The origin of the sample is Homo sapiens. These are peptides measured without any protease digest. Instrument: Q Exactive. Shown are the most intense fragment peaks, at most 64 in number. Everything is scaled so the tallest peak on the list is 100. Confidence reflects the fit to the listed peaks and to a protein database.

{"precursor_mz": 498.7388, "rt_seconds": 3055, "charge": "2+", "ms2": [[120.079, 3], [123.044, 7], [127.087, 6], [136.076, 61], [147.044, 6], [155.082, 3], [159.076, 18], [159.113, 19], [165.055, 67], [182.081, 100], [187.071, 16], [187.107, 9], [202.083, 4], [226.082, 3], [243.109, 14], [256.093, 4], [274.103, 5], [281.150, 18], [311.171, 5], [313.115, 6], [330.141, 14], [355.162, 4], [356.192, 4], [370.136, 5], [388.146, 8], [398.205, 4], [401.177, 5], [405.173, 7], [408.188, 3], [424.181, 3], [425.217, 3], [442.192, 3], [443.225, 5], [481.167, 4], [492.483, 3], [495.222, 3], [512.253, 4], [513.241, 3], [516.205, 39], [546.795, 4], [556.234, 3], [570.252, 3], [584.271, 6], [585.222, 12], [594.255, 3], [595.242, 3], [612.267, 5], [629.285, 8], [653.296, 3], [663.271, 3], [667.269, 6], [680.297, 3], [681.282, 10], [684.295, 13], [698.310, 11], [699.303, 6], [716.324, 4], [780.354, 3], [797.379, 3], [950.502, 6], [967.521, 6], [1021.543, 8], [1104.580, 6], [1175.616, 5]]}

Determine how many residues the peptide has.
A total of 9 residues.

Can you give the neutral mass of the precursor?
It comes to 995.463 Da, via (m/z − 1.00728) × 2.

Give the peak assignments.
182.08 is y1 | 281.15 is y2 | 187.07 is b2 | 274.10 is b3 | 388.15 is b4 | 516.21 is b5 | 629.29 is b6 | 716.32 is b7 | 256.09 is b3-18 | 370.14 is b4-18 | 612.27 is b6-17 | 698.31 is b7-18 | 797.38 is b8-18 | 159.08 is a2 | 159.11 is internal SV-28 | 187.11 is internal SV | 202.08 is internal SN | 243.11 is internal NQ | 330.14 is internal SNQ | 356.19 is internal NQI | 401.18 is internal ASNQ | 443.23 is internal SNQI | 136.08 is imm Y

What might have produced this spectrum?
DASNQISVY
Match confidence: 0.99